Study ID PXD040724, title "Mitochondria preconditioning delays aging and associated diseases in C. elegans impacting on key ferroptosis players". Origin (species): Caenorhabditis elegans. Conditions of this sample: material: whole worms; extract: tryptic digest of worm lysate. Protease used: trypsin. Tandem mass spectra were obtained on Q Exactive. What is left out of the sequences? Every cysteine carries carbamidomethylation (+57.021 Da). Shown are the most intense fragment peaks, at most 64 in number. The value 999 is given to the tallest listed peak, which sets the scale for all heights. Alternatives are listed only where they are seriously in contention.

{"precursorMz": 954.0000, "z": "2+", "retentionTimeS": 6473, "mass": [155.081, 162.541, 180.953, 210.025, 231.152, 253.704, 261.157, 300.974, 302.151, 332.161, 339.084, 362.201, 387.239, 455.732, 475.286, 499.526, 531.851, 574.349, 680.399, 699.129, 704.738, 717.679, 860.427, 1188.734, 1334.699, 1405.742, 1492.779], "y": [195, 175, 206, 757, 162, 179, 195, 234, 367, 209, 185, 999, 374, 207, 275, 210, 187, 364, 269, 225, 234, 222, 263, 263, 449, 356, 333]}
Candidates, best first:
1. GPFLSAAQNQYGVVITNK | confident, 99%
Calculated mass: 1905.9949 Da | Precursor error: -4.9 ppm | Matched intensity: 44% | Protein: Twinfilin (twf-2, Q20173) | Location: 271-288 | Precursor neutral mass: 1905.985 Da
Fragment annotation:
* 155.081 = b2
* 261.157 = y2
* 302.151 = b3
* 362.201 = y3
* 475.286 = y4
* 574.349 = y5
* 1334.699 = y12
* 1405.742 = y13
* 1492.779 = y14